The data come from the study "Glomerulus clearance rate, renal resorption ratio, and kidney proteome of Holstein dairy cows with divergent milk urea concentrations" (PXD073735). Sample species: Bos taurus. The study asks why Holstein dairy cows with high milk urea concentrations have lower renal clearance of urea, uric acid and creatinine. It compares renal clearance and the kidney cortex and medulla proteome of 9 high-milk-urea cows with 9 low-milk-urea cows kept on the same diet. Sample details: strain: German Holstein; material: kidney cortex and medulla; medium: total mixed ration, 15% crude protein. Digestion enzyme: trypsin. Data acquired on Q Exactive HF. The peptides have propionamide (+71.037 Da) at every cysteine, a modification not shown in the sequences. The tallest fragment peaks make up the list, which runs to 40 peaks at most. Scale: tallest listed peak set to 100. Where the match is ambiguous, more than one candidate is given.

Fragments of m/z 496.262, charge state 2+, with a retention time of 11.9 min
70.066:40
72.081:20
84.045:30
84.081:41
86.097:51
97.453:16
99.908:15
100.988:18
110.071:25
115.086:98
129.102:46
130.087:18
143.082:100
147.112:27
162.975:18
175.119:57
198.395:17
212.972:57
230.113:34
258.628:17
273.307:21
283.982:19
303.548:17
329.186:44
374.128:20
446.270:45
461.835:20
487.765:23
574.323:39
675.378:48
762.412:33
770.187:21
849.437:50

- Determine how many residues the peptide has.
  Its length is 10 residues.

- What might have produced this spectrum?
  AASSTQSLAR - 0.99

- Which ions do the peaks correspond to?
  143.082 b2
115.086 a2
175.119 y1
86.097 imm. L/I
849.437 y8
675.378 y6
446.270 y4
329.186 y6-H2O++
574.323 y5
230.113 b3
762.412 y7
84.045 imm. Q-NH3

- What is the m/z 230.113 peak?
  Identity of m/z 230.113: b3 - the first 3 residues (AAS), charge 1+.